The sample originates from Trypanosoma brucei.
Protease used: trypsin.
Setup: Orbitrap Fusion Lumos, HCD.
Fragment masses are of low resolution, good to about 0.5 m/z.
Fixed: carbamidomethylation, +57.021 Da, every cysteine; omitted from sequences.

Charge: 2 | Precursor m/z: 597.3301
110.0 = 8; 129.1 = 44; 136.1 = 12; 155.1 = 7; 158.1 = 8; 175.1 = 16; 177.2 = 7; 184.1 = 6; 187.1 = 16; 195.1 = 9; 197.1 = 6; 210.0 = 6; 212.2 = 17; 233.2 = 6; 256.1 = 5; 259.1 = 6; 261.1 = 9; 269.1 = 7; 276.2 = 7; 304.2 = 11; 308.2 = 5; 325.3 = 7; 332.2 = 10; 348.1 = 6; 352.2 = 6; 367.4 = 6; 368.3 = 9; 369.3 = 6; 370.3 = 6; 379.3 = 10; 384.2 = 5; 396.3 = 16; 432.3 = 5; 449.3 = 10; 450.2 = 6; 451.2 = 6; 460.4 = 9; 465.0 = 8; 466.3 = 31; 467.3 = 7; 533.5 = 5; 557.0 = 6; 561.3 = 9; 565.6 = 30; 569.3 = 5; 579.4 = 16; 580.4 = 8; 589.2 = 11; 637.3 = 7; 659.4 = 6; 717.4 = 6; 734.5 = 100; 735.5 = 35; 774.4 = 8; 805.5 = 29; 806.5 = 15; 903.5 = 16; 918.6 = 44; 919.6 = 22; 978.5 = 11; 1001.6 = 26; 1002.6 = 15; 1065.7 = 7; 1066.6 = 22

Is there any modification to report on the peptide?
Yes, the following: oxidation on M2.

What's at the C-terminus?
Arginine, i.e. R.

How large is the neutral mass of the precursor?
1192.646 Da, where the mass equals 2 times (m/z − 1.00728).

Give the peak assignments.
158.1 y1-NH3 | 175.1 y1 | 259.1 b2-NH3 | 276.2 b2 | 352.2 y3-NH3 | 369.3 y3 | 432.3 a4 | 449.3 y4-NH3 | 460.4 b4 | 466.3 y4 | 467.3 y4 M+1 | 533.5 y10++ | 580.4 y5 | 637.3 y6 | 717.4 y7-NH3 | 734.5 y7 | 735.5 y7 M+1 | 805.5 y8 | 806.5 y8 M+1 | 918.6 y9 | 919.6 y9 M+1 | 1001.6 b10-H2O | 1002.6 b10-H2O M+1 | 1065.7 y10

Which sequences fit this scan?
KM(ox)LAPGNPPPR
Posterior probability: 0.99

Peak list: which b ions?
b2 and b4.

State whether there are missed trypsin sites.
The enzyme failed to cut after K1, giving a count of 1.

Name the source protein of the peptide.
Flagellum targeting protein kharon1 (Tb10.6k15.1500, Q38A80), residues 156 to 166.

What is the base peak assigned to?
Ion y7 is the peak at m/z 734.5: the last 7 residues (PGNPPPR), charge 1+.